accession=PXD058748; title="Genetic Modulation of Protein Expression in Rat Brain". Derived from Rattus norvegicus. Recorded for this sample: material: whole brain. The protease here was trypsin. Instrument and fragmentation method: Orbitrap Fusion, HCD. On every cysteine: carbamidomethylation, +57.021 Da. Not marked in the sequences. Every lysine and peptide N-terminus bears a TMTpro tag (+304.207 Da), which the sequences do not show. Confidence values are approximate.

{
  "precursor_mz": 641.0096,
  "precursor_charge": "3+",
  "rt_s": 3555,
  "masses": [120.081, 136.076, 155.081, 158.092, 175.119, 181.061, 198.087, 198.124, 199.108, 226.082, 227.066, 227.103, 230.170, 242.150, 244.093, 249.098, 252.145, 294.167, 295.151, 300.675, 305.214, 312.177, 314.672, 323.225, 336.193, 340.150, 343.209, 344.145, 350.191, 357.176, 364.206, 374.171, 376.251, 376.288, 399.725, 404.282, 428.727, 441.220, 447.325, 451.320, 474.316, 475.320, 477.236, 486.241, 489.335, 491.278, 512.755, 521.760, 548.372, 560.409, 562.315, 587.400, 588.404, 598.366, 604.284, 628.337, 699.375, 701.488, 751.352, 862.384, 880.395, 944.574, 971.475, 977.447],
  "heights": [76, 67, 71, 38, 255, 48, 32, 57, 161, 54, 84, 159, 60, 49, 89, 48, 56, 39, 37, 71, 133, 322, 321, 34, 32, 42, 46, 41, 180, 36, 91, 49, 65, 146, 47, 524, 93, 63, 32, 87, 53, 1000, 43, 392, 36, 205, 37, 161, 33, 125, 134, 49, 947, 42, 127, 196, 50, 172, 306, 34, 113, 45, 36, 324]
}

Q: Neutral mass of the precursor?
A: The neutral mass is 1920.007 Da, from (m/z − 1.00728) × 3.

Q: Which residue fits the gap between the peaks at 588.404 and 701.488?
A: That is a gap of 113.084, so it matches leucine or isoleucine (L/I) (residue mass 113.084).

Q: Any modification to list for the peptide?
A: No, none.

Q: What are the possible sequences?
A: VALLQDPEFYEHR
Confidence in the match: almost certain, 99%

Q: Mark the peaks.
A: 175.12: y1+ +R, 312.18: y2+ +H, 441.22: y3+ +E, 604.28: y4+ +Y, 751.35: y5+ +F, 880.40: y6+ +E, 977.45: y7+ +P, 404.28: b1+ +V, 475.32: b2+ +A, 588.40: b3+ +L, 701.49: b4+ +L, 944.57: b6+ +QD, 158.09: y1-NH3+, 294.17: y2-H2O+, 295.15: y2-NH3+, 862.38: y6-H2O+, 376.29: a1+, 447.33: a2+, 560.41: a3+, 199.11: int(PE-CO), 227.10: int(PE), 242.15: int(LQ), 244.09: int(QD), 357.18: int(LQD), 374.17: int(PEF), 120.08: imm F, 136.08: imm Y, 305.21: intact tag

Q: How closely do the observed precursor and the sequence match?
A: theoretical_mz=641.0095; error=+0.2 ppm.

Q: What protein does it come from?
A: 3'-phosphoadenosine 5'-phosphosulfate synthase 2 (Papss2, F7FL77), residues 329 to 341 (not unique: other genes encoding it, 1).

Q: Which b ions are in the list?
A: b1, b2, b3, b4 and b6.

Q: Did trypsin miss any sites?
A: No missed cleavages.